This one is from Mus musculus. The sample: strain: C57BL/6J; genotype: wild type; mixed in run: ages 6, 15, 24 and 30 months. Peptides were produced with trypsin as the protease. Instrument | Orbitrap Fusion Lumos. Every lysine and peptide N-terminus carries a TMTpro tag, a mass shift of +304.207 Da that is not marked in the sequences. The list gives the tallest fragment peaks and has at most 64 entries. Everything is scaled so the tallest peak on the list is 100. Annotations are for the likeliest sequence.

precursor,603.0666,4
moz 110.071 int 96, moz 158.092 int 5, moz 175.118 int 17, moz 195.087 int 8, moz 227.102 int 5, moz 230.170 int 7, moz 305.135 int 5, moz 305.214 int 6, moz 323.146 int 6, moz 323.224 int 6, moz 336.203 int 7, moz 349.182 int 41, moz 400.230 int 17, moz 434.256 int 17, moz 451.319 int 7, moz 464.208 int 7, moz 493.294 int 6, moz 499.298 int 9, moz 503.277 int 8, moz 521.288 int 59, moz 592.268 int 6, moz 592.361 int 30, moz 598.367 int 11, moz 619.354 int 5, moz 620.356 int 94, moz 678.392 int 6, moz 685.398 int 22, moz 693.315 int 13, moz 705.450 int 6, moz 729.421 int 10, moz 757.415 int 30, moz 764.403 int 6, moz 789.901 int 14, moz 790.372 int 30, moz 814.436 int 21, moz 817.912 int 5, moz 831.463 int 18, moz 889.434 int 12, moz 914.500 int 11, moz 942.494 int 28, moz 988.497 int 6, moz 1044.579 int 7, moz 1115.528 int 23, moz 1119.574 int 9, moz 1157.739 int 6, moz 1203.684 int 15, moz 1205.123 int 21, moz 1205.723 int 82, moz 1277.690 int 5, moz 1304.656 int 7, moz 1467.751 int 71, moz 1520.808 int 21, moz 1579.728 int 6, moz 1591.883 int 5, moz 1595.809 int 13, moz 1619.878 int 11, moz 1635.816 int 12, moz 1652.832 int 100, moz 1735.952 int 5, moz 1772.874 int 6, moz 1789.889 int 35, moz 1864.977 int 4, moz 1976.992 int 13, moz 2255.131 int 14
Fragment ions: y1 = 175.118, y3 = 349.182, y4 = 464.208, y5 = 592.268, y6 = 693.315, y7 = 790.372, y8 = 889.434, y10 = 1115.528, y13 = 1467.751, y14 = 1595.809, y15 = 1652.832, y16 = 1789.889, y18^2 = 988.497, b1 = 434.256, b2 = 521.288, b3 = 620.356, b4 = 757.415, b5 = 814.436, b6 = 942.494, b11 = 1520.808, b12 = 1619.878, y1-NH3 = 158.092, y14-NH3^2 = 789.901, y15-NH3 = 1635.816, y15-H2O^2 = 817.912, y16-NH3 = 1772.874, b2-H2O = 503.277, b9-NH3 = 1277.690, a2 = 493.294, a3 = 592.361, a4 = 729.421, a6 = 914.500, a12 = 1591.883, precursor^2 = 1205.123, int HG = 195.087, int PE = 227.102, int HGQ = 323.146, int PVRPEV = 678.392, immonium H = 110.071, tag ion = 305.214
Possible identities:
* ESVHGQPVRPEVPTQDSSR - secure
PTMs: only the fixed ones
Monoisotopic mass: 2408.2369 Da
Matched intensity: 76%
Cleavages seen: 14 of 18
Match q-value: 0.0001